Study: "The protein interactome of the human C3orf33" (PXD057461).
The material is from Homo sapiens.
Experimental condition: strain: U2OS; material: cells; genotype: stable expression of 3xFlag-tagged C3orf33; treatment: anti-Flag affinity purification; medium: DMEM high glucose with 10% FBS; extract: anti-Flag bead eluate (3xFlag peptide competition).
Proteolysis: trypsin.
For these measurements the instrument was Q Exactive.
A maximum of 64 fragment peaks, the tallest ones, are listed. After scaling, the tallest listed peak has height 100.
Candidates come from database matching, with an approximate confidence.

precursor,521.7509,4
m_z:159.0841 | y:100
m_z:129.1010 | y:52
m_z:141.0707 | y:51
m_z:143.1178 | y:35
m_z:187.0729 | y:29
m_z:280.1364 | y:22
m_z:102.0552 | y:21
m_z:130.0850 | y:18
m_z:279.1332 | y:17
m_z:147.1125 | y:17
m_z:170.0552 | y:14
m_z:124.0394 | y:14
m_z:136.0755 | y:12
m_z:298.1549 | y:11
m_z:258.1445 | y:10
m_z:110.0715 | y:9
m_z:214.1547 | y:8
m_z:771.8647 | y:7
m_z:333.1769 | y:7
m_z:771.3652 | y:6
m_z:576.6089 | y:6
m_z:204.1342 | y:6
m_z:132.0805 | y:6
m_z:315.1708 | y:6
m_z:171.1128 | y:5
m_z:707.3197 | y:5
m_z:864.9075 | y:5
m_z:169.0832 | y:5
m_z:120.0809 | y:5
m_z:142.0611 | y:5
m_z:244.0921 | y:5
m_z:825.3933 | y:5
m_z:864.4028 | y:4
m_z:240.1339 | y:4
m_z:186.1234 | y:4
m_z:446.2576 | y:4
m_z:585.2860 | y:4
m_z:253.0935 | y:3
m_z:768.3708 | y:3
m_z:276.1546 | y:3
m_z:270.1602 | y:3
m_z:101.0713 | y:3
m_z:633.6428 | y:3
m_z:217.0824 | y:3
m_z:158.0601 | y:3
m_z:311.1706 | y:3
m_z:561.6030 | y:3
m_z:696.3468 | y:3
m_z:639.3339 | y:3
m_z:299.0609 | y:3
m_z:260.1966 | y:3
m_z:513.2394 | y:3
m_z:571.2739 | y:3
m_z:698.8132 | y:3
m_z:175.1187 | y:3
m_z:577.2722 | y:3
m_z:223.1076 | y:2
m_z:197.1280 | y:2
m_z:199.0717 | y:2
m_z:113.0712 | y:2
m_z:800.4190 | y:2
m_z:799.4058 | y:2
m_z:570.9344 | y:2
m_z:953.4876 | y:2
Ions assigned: {"y1": 147.1125, "y2": 333.1769, "y3": 446.2576, "y5": 696.3468, "y6": 825.3933, "y7": 953.4876, "y9++": 585.2860, "y11++": 707.3197, "y12++": 771.3652, "y13++": 864.4028, "y13+++": 576.6089, "b2": 187.0729, "b3": 244.0921, "y1-H2O": 129.1010, "y1-NH3": 130.0850, "y2-H2O": 315.1708, "y11-NH3++": 698.8132, "imm E": 102.0552, "imm Y": 136.0755, "y12++ 13C": 771.8647, "y13++ 13C": 864.9075}
Potential peptides:
1. GEGIWKEDSEKESYLE(+57.02)K [0.45]
2. GEGIWKEDSEKE(+57.02)SYLEK [0.20]
3. GEGIWKEDSEK(+57.02)ESYLEK [0.05]
The fragments leave the site open.